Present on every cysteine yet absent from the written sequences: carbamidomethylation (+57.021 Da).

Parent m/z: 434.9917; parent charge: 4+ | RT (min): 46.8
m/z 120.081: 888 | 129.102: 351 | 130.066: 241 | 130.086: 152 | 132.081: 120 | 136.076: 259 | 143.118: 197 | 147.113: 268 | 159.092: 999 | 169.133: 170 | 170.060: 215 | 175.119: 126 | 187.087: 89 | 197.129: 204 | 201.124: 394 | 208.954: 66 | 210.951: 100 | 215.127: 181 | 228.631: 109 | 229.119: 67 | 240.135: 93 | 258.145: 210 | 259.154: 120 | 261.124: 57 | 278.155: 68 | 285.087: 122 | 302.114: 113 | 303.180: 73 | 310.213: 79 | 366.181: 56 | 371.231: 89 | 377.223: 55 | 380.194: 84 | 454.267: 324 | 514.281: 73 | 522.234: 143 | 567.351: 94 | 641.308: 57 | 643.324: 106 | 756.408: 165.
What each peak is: [(147.113, "y1 +K"), (278.155, "y2 +M"), (377.223, "y3 +V"), (514.281, "y4 +H"), (643.324, "y5 +E"), (756.408, "y6 +L"), (258.145, "b2 +KE"), (454.267, "b4 +PV"), (567.351, "b5 +I"), (129.102, "y1-H2O"), (130.086, "y1-NH3"), (261.124, "y2-NH3"), (240.135, "b2-H2O"), (310.213, "internal PVI"), (366.181, "internal EHV"), (380.194, "internal LEH"), (159.092, "Imm-W")]
Proposed peptides:
* KEPVIWDILEHVMK - 0.99
Formula: C81H129N19O21S; Observed mass: 1735.938 Da; Residues whose order the peaks leave open: K1-E2, P3-V4, W6-I8

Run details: Protease: trypsin. Data were collected with HCD fragmentation on Q Exactive HF.